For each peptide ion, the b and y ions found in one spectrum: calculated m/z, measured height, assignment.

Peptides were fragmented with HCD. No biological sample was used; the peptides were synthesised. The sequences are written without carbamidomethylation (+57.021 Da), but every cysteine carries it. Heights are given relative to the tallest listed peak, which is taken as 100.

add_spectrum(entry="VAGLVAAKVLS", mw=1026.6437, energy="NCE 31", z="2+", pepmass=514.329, peak_mz=[106.050,171.113,219.134,228.134,341.218,344.224,355.732,440.287,446.297,511.324,517.334,588.372,687.440,710.456,800.524,809.524,857.545,922.608,928.583], rel_int=[10,66,10,100,74,6,4,15,11,8,27,67,58,22,8,40,31,6,11], ann=["y1+","b2+","y2+","b3+","b4+","y7++","b8++","b5+","y4+","b6+","y5+","y6+","y7+","b8+","y8+","b9+","y9+","b10+","y10+"])

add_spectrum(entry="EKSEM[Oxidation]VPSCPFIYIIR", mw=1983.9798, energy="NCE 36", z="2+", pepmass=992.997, peak_mz=[175.119,258.145,288.203,345.177,401.287,564.350,677.434,921.556,1081.586,1168.618,1265.671,1364.740], rel_int=[9,5,1,5,3,6,3,14,5,6,100,8], ann=["y1+","b2+","y2+","b3+","y3+","y4+","y5+","y7+","y8+","y9+","y10+","y11+"])

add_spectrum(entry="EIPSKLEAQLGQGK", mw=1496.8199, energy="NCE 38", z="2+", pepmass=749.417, peak_mz=[147.113,204.134,243.134,332.193,389.214,502.298,536.311,555.314,579.828,628.354,630.357,701.394,830.437,868.477,943.521,1071.616,1158.648,1255.700], rel_int=[34,73,30,22,100,65,29,33,16,54,29,74,97,15,100,20,30,35], ann=["y1+","y2+","b2+","y3+","y4+","y5+","y10++","b5+","y11++","y12++","y6+","y7+","y8+","b8+","y9+","y10+","y11+","y12+"])

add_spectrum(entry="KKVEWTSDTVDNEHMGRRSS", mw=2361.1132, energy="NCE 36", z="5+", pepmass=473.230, peak_mz=[106.050,129.102,169.100,257.197,277.473,281.656,336.197,347.177,349.183,356.266,358.502,386.721,396.844,415.706,429.867,463.549,480.227,485.308,487.751,537.249,562.306,594.762,644.297,671.388,694.820,752.334,772.435,795.850,974.494], rel_int=[4,33,1,3,2,1,2,4,2,2,2,2,4,22,4,2,10,4,10,50,1,100,30,3,23,11,1,5,1], ann=["y1+","b2++","y4+++","b2+","y7+++","y5++","b5++","y6++","y3+","b3+","y9+++","b6++","y10+++","y7++","y11+++","y12+++","y8++","b4+","b8++","y9++","y5+","y10++","y11++","b5+","y12++","y13++","b6+","y14++","b8+"])

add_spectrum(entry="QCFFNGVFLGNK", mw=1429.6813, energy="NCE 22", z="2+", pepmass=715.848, peak_mz=[147.113,261.156,289.096,318.177,431.261,436.165,571.803,578.330,583.233,651.819,677.398,697.276,734.420,848.462,995.531,1142.599], rel_int=[14,14,73,95,50,27,23,100,14,9,18,9,95,82,59,77], ann=["y1+","y2+","b2+","y3+","y4+","b3+","y10++","y5+","b4+","y11++","y6+","b5+","y7+","y8+","y9+","y10+"])

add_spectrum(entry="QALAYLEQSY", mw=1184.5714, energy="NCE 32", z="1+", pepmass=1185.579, peak_mz=[182.081,200.103,269.113,313.187,384.224,397.172,526.214,547.287,639.298,660.372,789.414,802.362,917.473,986.483,1004.505], rel_int=[14,41,18,100,78,18,8,65,6,24,20,6,6,8,6], ann=["y1+","b2+","y2+","b3+","b4+","y3+","y4+","b5+","y5+","b6+","b7+","y6+","b8+","y8+","b9+"])